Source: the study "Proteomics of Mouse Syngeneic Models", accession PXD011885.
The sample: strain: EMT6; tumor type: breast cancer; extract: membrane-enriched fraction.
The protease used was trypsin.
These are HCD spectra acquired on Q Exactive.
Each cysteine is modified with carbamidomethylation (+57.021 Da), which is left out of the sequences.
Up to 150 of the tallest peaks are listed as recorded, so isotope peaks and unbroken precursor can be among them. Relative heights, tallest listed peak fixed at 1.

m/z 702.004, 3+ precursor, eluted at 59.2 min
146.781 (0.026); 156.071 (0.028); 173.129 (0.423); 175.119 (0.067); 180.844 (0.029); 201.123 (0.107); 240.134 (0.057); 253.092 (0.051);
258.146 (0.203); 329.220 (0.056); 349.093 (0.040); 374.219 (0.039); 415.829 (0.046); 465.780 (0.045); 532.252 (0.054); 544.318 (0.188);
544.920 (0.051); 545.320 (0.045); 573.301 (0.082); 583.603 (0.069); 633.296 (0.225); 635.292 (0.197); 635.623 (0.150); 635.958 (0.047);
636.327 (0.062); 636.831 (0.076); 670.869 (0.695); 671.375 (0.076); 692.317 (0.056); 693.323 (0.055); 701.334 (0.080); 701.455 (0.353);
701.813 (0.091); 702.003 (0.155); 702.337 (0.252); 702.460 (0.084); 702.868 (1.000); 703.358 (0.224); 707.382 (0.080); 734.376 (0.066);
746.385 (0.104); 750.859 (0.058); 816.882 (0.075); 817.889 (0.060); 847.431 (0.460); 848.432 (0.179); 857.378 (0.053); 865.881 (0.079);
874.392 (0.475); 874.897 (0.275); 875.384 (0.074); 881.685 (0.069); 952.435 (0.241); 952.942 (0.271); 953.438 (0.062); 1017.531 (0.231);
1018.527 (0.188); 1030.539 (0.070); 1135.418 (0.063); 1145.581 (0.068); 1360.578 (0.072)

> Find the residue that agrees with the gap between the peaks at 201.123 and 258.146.
The two peaks differ by 57.023; this matches glycine (G), residue mass 57.021.

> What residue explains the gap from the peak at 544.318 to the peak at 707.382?
Delta = 163.064; match: tyrosine (Y) (residue mass 163.063).

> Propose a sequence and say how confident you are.
1. SLGVDMDDKNNAHYAVQAR - very high

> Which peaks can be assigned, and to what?
- 175.119: y1
- 374.219: y3
- 544.318: y5
- 707.382: y6
- 636.327: y11^2+
- 816.882: y14^2+
- 874.392: y15^2+
- 952.435: y17^2+
- 635.292: y17^3+
- 201.123: b2
- 258.146: b3
- 865.881: b16^2+
- 240.134: b3-H2O
- 857.378: b16-NH3^2+
- 173.129: a2
- 702.003: p^3+
- 545.320: y5 13C
- 635.623: y17^3+ 13C
- 635.958: y17^3+ 13C2
- 636.831: y11^2+ 13C
- 702.337: p^3+ 13C
- 874.897: y15^2+ 13C
- 952.942: y17^2+ 13C
- 953.438: y17^2+ 13C2